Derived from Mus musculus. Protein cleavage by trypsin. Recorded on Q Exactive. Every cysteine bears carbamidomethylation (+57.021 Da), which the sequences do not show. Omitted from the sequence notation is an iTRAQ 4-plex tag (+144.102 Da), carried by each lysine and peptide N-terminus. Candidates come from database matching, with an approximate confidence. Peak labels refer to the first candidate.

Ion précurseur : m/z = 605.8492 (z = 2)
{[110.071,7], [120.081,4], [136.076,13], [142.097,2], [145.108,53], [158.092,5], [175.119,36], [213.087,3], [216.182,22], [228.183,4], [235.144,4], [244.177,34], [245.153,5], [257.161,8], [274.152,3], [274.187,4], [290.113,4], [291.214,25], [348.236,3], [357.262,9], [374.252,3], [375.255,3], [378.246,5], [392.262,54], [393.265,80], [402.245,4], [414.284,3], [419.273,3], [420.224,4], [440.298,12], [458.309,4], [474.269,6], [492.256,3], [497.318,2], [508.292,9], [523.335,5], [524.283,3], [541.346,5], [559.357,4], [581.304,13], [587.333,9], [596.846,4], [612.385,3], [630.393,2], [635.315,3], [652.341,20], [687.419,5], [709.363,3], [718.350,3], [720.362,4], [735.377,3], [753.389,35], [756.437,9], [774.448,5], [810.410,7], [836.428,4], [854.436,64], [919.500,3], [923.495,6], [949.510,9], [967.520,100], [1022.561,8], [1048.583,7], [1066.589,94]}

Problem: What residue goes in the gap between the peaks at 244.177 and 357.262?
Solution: For a gap of 113.085, the match is leucine or isoleucine (L/I), with residue mass 113.084.

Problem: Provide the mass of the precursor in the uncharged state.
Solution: 1209.684 Da, where the mass equals 2 times (m/z − 1.00728).

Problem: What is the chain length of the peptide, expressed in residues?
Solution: Number of residues: 10.

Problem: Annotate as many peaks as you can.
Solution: immonium Y = 136.08, intact tag = 145.11, y1-NH3+ = 158.09, y1+ = 175.12, a1+ = 216.18, b1+ = 244.18, y2-NH3+ = 257.16, y2+ = 274.19, b2+ = 357.26, y3-NH3+ = 420.22, b3-H2O+ = 440.30, b3+ = 458.31, y4+ = 524.28, b4-H2O+ = 541.35, b4+ = 559.36, y5+ = 581.30, precursor-H2O++ = 596.85, b5-H2O+ = 612.39, b5+ = 630.39, y6-NH3+ = 635.32, y6+ = 652.34, b6+ = 687.42, y7-H2O+ = 735.38, y7+ = 753.39, b7-H2O+ = 756.44, b7+ = 774.45, y8-H2O+ = 836.43, y8+ = 854.44, b8-H2O+ = 919.50, y9-H2O+ = 949.51, y9+ = 967.52

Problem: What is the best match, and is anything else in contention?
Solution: VLTTAGSYVR (0.99)

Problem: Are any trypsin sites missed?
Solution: Count: 0.

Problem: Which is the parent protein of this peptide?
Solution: AP-1 complex subunit gamma-1 (Ap1g1, P22892), residues 425 to 434.

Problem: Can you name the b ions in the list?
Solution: b1, b2, b3, b4, b5, b6 and b7.

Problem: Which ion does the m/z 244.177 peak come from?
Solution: m/z 244.177 represents b1+, namely the first residue (V), charge 1+.